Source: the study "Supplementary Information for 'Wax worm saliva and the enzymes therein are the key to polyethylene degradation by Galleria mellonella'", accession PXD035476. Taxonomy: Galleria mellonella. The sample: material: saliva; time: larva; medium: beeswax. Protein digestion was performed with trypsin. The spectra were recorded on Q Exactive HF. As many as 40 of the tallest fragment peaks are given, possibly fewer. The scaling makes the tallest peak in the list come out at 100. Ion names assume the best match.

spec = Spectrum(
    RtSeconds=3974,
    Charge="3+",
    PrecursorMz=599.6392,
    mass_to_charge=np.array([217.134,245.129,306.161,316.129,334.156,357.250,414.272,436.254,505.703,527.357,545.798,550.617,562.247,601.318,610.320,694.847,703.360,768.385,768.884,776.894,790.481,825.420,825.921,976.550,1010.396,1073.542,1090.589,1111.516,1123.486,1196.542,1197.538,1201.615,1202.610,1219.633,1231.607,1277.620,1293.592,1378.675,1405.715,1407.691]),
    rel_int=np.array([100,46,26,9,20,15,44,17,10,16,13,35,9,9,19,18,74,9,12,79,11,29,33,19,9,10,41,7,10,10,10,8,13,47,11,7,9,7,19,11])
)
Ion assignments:
y3 +PLK	357.250
y4 +G	414.272
y5 +I	527.357
y9	976.550
y10 +N	1090.589
y10^2	545.798
y11 +E	1219.633
y11^2	610.320
y12 +W	1405.715
y12^2	703.360
y13^2 +F	776.894
y14^2 +P	825.420
y14^3	550.617
b2 +FP	245.129
y11-H2O	1201.615
y11-NH3	1202.610
y11-H2O^2	601.318
y12-NH3^2	694.847
y13-NH3^2	768.385
a2	217.134
internal FW-CO	306.161
internal WE	316.129
internal FW	334.156
y13-NH3^2 M+1	768.884
y14^2 M+1	825.921
Likeliest peptide: FPFWENGEQLIGPLK + a sodium ion in place of a proton (+21.982 Da) (site open), probable
Protein: Arylphorin (LOC113516268, Q24995)
Residues: 245-259
Protein's organism: Galleria mellonella